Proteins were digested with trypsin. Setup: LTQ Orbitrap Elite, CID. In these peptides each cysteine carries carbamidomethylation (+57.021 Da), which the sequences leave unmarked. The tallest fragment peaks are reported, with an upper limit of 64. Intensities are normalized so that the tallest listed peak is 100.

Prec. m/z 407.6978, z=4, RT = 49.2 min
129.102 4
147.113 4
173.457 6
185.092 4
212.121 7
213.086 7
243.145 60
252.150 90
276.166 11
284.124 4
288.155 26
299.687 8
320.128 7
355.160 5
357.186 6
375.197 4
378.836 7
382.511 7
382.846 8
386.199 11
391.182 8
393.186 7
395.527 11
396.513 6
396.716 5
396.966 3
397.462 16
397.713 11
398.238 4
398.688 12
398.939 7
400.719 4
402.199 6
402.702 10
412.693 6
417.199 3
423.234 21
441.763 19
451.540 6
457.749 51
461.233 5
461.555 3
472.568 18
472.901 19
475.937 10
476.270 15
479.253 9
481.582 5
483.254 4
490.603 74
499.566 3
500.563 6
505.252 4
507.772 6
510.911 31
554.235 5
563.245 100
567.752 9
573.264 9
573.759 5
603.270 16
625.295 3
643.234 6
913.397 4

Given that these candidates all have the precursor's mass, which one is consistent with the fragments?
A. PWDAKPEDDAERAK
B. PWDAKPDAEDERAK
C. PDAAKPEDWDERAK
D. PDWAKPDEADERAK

PDAAKPEDWDERAK, listed as C. Tally of matched b and y ions: 6 for A, 4 for B, 13 for C and 6 for D.

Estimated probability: 99%
Marked peaks:
- y1-18, 129.102
- y1, 147.113
- a2, 185.092
- b2, 213.086
- y4-18^2, 243.145
- y4^2, 252.150
- b3, 284.124
- b4, 355.160
- ERA internal, 357.186
- y9^3, 382.511
- y9^3 13C, 382.846
- y6^2, 402.702
- b8^2, 412.693
- y12^3, 472.568
- y12^3 13C, 472.901
- b5, 483.254
- y13^3, 510.911
- b10-18^2, 554.235
- b10^2, 563.245
- y9^2, 573.264
- PEDWD internal, 643.234